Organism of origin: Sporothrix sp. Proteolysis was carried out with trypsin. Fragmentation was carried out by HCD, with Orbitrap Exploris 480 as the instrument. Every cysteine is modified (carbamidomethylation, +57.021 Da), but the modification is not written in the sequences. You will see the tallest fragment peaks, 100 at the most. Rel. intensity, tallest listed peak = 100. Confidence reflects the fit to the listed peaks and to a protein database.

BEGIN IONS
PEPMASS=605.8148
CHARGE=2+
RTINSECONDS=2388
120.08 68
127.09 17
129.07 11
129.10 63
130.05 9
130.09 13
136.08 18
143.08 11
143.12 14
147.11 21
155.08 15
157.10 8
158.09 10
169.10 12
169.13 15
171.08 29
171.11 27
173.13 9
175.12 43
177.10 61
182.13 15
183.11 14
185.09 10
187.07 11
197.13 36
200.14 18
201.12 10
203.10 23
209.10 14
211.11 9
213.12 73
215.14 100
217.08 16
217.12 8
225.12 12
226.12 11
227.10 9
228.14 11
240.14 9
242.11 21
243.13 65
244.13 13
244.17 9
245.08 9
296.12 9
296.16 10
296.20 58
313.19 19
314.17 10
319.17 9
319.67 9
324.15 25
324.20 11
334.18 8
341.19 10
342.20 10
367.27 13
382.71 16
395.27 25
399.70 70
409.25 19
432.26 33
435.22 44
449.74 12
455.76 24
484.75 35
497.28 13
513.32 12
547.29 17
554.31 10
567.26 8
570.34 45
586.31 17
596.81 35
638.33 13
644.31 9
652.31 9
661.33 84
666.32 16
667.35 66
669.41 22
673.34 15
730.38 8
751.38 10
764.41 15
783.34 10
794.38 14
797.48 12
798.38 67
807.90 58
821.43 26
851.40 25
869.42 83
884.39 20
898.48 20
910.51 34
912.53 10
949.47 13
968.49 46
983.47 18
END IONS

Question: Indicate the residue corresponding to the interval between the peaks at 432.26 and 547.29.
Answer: The spacing of 115.03 matches aspartate (D), whose residue mass is 115.03.

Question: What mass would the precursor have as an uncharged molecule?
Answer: 1209.615 Da, the result of (m/z minus 1.00728) times 2.

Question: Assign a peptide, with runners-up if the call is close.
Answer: EIVAHNDLSGR
Assignment confidence: 99%
Next best: none in contention

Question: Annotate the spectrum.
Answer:
y1-NH3 158.09
y1 175.12
a2 215.14
b2-H2O 225.12
b2 243.13
y3 319.17
b3 342.20
y7++ 399.70
y4 432.26
y8++ 435.22
y9++ 484.75
y5 547.29
precursor-H2O++ 596.81
y6-NH3 644.31
y6 661.33
y7 798.38
y8 869.42
y9 968.49

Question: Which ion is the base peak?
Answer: The peak at m/z 215.14 is a2: the first 2 residues (EI), charge 1+, minus CO.

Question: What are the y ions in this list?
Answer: y1, y3, y4, y5, y6, y7, y8 and y9.

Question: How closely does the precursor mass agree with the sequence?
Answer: The mass error is +4.0 ppm, as the calculated m/z is 605.8124.

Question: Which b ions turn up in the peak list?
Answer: b2 and b3.